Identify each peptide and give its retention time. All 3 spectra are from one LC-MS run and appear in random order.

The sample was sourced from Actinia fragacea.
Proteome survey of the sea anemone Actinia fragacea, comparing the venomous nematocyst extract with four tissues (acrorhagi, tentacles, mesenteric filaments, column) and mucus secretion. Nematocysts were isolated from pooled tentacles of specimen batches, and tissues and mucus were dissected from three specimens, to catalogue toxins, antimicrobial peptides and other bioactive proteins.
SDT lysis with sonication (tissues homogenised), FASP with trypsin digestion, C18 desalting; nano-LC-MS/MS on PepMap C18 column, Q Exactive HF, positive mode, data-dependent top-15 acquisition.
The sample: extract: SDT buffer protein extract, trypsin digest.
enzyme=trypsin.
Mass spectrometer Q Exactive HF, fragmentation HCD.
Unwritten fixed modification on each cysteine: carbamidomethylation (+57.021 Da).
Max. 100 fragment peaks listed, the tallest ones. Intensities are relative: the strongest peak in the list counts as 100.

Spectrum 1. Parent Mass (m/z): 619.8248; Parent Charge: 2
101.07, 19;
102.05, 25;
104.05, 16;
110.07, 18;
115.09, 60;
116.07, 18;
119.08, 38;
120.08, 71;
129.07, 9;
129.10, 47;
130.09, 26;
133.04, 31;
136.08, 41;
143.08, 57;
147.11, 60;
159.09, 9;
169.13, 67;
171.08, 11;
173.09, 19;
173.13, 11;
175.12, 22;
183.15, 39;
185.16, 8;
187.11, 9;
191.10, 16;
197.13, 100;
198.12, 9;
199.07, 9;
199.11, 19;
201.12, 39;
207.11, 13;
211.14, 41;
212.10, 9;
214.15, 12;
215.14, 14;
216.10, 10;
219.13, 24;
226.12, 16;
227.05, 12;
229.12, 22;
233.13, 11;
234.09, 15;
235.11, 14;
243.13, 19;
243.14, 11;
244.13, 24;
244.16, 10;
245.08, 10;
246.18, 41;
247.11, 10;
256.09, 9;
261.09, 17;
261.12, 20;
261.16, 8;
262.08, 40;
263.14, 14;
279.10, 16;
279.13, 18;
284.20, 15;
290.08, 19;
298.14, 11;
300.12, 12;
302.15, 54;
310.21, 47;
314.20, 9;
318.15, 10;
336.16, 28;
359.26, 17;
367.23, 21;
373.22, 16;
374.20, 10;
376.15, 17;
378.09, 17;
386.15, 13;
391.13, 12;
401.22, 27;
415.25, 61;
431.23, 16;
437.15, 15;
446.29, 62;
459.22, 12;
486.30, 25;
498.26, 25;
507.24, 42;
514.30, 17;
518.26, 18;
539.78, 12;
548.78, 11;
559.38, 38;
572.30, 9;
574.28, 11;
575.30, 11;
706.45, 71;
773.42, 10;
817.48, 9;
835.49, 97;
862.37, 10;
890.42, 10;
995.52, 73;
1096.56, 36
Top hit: AATCEFLSIVK
Posterior probability: 99%
Alternatives: none found
Peak assignments: y7 835.49; y8 995.52; y6 706.45; F immonium 120.08; y4 446.29; y1 147.11; a2 115.09; b2 143.08; y1-H2O 129.10; y2 246.18; y5 559.38; y9 1096.56; C(cam) immonium 133.04; y1-NH3 130.09; E immonium 102.05; y8(2+) 498.26; b3 244.13; y3 359.26; b3-H2O 226.12; int(CEF) 437.15; b4-H2O 386.15; int(TCE) 391.13; y9-H2O(2+) 539.78; y10-H2O(2+) 575.30; y9(2+) 548.78; b8-H2O 862.37; int(LSI) 314.20; y7-H2O 817.48
RT: 51.8 min

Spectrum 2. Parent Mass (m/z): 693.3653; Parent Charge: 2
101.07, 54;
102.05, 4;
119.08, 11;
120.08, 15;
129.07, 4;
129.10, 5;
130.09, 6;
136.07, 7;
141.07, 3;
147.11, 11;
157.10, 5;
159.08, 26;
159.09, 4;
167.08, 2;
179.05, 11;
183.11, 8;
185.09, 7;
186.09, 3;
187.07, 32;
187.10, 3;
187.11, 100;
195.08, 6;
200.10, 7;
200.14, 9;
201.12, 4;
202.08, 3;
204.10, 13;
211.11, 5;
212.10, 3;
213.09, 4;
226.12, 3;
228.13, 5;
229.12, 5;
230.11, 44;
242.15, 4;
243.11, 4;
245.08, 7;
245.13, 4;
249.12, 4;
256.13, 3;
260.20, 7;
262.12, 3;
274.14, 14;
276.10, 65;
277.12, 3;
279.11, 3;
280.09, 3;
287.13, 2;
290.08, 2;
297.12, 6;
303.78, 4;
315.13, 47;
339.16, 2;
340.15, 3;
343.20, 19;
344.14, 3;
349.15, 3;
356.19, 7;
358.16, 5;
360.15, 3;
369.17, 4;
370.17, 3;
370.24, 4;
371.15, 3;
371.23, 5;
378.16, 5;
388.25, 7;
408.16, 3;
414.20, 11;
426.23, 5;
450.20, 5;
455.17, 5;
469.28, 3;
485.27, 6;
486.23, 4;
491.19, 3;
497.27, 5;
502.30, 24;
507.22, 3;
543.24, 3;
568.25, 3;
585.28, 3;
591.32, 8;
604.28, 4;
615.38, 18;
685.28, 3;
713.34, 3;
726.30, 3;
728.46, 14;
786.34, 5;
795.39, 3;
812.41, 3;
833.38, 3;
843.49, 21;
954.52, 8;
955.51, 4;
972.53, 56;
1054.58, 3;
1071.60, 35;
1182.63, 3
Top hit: DAQVEDLLNQLK
Posterior probability: 99%
Alternatives: none found
Peak assignments: y8 972.53; Q immonium 101.07; b3 315.13; y9 1071.60; b2 187.07; a2 159.08; y4 502.30; y7 843.49; y5 615.38; y6 728.46; y1 147.11; b4 414.20; y10-H2O(2+) 591.32; y8-H2O 954.52; y2 260.20; y3 388.25; int(LNQ) 356.19; y4-NH3 485.27; y1-NH3 130.09; b3-H2O 297.12; y3-NH3 371.23; y1-H2O 129.10; int(EDL) 358.16; y3-H2O 370.24; E immonium 102.05; y8-NH3 955.51; y10-NH3 1182.63; int(VED) 344.14; y9-NH3 1054.58; b5 543.24; int(EDL-H2O) 340.15; int(LLNQ) 469.28; a3 287.13
RT: 66.3 min

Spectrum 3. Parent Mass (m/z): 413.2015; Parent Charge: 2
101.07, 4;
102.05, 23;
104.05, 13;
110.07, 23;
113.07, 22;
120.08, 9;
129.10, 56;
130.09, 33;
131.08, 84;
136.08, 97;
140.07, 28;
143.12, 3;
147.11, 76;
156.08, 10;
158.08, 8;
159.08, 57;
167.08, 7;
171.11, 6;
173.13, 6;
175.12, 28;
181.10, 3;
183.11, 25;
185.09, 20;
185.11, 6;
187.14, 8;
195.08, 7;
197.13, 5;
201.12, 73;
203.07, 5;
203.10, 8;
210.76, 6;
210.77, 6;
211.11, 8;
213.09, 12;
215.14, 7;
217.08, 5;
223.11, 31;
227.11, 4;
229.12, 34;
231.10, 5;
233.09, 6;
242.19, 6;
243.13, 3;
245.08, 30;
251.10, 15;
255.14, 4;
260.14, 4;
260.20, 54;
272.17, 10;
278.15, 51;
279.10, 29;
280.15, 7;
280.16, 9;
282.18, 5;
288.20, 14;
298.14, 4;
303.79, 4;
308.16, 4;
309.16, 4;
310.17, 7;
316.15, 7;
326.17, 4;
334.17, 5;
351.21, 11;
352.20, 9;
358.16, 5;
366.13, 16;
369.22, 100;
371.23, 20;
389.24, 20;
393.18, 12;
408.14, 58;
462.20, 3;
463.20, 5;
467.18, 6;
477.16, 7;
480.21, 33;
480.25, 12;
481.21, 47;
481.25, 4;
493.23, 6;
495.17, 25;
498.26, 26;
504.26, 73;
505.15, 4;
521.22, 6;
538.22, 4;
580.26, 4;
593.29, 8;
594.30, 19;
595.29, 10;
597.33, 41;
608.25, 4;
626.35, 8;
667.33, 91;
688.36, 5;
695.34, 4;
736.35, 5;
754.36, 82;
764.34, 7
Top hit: ASYDEIK
Posterior probability: 99%
Alternatives: none found
Peak assignments: Y immonium 136.08; y5 667.33; a2 131.08; y6 754.36; y1 147.11; y4 504.26; int(YDE) 408.14; b2 159.08; y1-H2O 129.10; y2 260.20; y1-NH3 130.09; int(SYDE) 495.17; E immonium 102.05; y3-H2O 371.23; y3 389.24; int(SYD) 366.13; y2-H2O 242.19; int(YDEI) 521.22; y6-H2O 736.35; int(DEI) 358.16; y5(2+) 334.17
RT: 15.9 min